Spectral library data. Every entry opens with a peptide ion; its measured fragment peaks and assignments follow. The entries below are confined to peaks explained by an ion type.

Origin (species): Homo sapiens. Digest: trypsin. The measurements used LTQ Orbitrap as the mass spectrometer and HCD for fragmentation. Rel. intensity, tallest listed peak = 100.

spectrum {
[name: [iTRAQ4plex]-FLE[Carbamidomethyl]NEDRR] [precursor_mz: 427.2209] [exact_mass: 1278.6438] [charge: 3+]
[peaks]
120.081: 72 immonium F
145.108: 74 whole tag
157.108: 16 y1-H2O
158.092: 38 y1-NH3
166.114: 43 y2(2+)
175.119: 100 y1
223.627: 13 y3(2+)
292.177: 14 b1
313.210: 17 y2-H2O
314.194: 22 y2-NH3
331.221: 17 y2
405.260: 16 b2
429.220: 14 y3-NH3
494.745: 20 y7(2+)
591.325: 16 b3
672.306: 15 y5-NH3
705.365: 10 b4
}
Estimated probability: 90%

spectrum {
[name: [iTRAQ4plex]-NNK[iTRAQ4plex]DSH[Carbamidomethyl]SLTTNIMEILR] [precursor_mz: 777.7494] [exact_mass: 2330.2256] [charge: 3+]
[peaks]
110.071: 14 immonium H
145.109: 23 whole tag
158.092: 12 y1-NH3
175.119: 17 y1
254.125: 17 internal-SH[Carbamidomethyl]-CO
259.152: 8 b1
264.109: 12 internal-SH[Carbamidomethyl]-H2O
282.120: 36 internal-SH[Carbamidomethyl]
288.203: 7 y2
323.200: 7 b3(2+)
380.713: 54 b4(2+)
388.231: 8 internal-K[iTRAQ4plex]D
401.286: 34 y3
512.263: 24 b6-H2O(2+)
521.268: 26 b6(2+)
530.330: 14 y4
555.781: 45 b7-H2O(2+)
564.783: 13 b7(2+)
612.321: 28 b8-H2O(2+)
621.329: 14 b8(2+)
645.392: 10 b3
661.370: 30 y5
662.846: 31 b9-H2O(2+)
743.395: 11 b4-NH3
760.419: 100 b4
771.744: 12 p-H2O(3+)
772.080: 39 p-NH3(3+)
774.452: 11 y6
779.396: 13 b11(2+)
779.897: 20 b11(2+) iso1
829.440: 14 b5-H2O
847.453: 10 b5
}
Estimated probability: 90%